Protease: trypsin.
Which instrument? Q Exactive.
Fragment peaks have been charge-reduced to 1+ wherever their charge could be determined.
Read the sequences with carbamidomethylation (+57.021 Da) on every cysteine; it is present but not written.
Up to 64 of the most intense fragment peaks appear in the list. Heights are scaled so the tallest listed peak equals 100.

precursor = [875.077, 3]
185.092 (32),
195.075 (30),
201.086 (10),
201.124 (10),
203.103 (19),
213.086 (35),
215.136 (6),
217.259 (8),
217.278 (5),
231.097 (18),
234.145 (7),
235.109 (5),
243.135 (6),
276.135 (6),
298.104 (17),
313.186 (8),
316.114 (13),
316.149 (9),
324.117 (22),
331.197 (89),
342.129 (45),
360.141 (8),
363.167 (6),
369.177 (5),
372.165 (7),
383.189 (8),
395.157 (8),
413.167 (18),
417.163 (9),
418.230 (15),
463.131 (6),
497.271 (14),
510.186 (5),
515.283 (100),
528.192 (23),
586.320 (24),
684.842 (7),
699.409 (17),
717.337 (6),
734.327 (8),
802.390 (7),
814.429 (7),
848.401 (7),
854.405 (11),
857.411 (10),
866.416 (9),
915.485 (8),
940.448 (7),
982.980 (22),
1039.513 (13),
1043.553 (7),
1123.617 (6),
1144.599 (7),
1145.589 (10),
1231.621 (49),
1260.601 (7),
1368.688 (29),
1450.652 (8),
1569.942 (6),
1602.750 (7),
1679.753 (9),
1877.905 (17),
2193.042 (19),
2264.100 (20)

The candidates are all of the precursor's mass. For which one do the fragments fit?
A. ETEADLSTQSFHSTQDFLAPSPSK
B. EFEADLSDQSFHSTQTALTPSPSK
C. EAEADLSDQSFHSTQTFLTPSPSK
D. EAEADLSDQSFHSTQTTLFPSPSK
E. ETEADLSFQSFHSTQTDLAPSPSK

Pick E, ETEADLSFQSFHSTQTDLAPSPSK. Matched ions (b and y): 13 for A, 4 for B, 5 for C, 5 for D and 21 for E.

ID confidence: 0.99
Assigned peaks: 185.092 [PS internal], 201.086 [EA internal], 201.124 [LS internal], 203.103 [a(2)], 213.086 [b(2)-H2O], 231.097 [b(2)], 234.145 [y(2)], 235.109 [SF internal], 276.135 [FQ internal], 298.104 [EAD-H2O internal], 313.186 [y(3)-H2O], 316.114 [EAD internal], 316.149 [DLS internal], 331.197 [y(3)], 342.129 [b(3)-H2O], 360.141 [b(3)], 363.167 [SFQ internal], 369.177 [PSPS internal], 372.165 [SFH internal], 413.167 [b(4)-H2O], 417.163 [TEAD internal], 418.230 [y(4)], 497.271 [y(5)-H2O], 515.283 [y(5)], 528.192 [b(5)-H2O], 586.320 [y(6)], 684.842 [y(13)^2], 699.409 [y(7)], 814.429 [y(8)], 857.411 [y(16)-NH3^2], 915.485 [y(9)], 982.980 [y(18)^2], 1039.513 [y(19)^2], 1043.553 [y(10)], 1144.599 [y(11)], 1231.621 [y(12)], 1368.688 [y(13)], 1602.750 [y(15)], 1877.905 [y(17)], 2193.042 [y(20)], 2264.100 [y(21)]